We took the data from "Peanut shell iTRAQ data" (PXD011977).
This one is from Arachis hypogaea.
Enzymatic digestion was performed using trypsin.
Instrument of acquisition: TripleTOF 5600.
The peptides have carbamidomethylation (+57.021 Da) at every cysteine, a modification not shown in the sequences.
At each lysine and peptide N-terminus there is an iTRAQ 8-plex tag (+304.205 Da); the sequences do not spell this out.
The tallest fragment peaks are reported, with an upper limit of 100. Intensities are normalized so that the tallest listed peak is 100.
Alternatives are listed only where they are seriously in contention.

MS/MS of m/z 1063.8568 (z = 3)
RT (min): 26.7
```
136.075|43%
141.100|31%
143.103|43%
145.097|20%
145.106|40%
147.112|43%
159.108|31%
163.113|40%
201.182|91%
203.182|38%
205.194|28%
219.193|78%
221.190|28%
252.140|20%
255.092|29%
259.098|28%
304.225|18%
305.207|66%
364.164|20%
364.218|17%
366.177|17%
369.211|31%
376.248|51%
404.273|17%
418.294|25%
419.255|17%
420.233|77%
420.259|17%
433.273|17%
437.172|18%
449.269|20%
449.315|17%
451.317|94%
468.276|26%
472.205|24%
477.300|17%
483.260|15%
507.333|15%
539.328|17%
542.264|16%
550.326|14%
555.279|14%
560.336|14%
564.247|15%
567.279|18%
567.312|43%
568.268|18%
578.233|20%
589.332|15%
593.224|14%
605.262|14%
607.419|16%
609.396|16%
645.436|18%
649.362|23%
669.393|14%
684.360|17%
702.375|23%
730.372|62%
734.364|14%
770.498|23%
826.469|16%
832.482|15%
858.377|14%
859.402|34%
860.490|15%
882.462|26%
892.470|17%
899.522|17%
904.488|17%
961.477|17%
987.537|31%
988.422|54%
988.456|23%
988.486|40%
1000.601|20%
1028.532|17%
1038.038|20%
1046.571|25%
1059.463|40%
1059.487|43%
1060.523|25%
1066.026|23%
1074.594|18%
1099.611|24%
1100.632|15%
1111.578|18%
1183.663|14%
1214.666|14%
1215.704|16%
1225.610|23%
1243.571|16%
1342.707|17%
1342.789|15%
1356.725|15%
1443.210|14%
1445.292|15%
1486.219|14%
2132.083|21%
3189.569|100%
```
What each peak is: y1 +K (451.317) | y2 +R (607.419) | y4 +EY (899.522) | y6^2+ +VT (550.326) | y7 +D (1214.666) | y8 +Q (1342.707) | y16^2+ (1066.026) | b1 +D (420.233) | b2 +F (567.312) | b3 +Y (730.372) | b4 +E (859.402) | b5 +E (988.456) | b6 +A (1059.487) | b8 +PS (1243.571) | a3 (702.375) | int APSI (369.211) | int EQDV (472.205) | imm(Y) (136.075)
Ranking:
  DFYEEAPSISGMSEQDVTEYRK (secure)
Modified residues: only the fixed ones; Monoisotopic mass: 3188.5433 Da; Explained intensity: 23%; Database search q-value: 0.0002